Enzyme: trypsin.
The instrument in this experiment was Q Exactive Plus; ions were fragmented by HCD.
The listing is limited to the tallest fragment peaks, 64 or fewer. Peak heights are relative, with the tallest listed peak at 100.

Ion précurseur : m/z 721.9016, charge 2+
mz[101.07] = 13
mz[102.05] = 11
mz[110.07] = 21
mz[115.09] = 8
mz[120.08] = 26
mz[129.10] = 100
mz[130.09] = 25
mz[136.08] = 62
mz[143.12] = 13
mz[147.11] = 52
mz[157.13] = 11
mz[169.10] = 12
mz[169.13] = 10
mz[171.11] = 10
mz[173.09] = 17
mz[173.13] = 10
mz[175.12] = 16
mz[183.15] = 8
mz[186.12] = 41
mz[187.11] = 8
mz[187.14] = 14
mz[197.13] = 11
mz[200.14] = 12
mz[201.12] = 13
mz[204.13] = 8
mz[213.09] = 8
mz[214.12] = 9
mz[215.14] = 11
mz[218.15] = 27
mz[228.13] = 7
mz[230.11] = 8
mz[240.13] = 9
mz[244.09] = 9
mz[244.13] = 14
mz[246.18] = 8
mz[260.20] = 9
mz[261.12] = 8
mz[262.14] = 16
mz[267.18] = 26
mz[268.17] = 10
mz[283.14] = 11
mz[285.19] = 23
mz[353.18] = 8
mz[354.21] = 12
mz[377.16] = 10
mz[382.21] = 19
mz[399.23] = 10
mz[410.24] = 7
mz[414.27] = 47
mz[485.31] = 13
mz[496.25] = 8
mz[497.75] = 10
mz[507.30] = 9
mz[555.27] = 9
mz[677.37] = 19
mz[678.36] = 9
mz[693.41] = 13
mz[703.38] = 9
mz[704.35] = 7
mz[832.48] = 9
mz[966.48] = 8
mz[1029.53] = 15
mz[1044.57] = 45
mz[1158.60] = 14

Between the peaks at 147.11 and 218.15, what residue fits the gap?
A residue mass of 71.04, that of alanine (A), matches the observed gap of 71.04.

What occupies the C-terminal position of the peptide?
The residue is lysine (K).

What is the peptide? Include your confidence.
{"GKVNPDFSLAPVAK": "very strong"}

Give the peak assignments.
m/z 129.10: y1-18
m/z 147.11: y1
m/z 414.27: y4
m/z 1044.57: y10
m/z 186.12: b2
m/z 218.15: y2
m/z 120.08: imm. F
m/z 267.18: b3-18
m/z 130.09: y1-17
m/z 285.19: b3
m/z 382.21: b4-17
m/z 1029.53: b10
m/z 201.12: y2-17
m/z 143.12: VA-28 internal
m/z 200.14: y2-18
m/z 169.10: b2-17
m/z 197.13: PV internal
m/z 268.17: b3-17
m/z 169.13: PV-28 internal
m/z 399.23: b4
m/z 171.11: VA internal
m/z 214.12: VN internal
m/z 213.09: PD internal

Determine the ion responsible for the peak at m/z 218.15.
You are looking at y2 at m/z 218.15, which corresponds to the last 2 residues (AK), charge 1+.

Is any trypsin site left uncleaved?
After K2; 1 in total.

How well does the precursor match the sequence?
The error is -3.0 ppm, given a calculated m/z of 721.9037.

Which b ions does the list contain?
b2, b3, b4 and b10.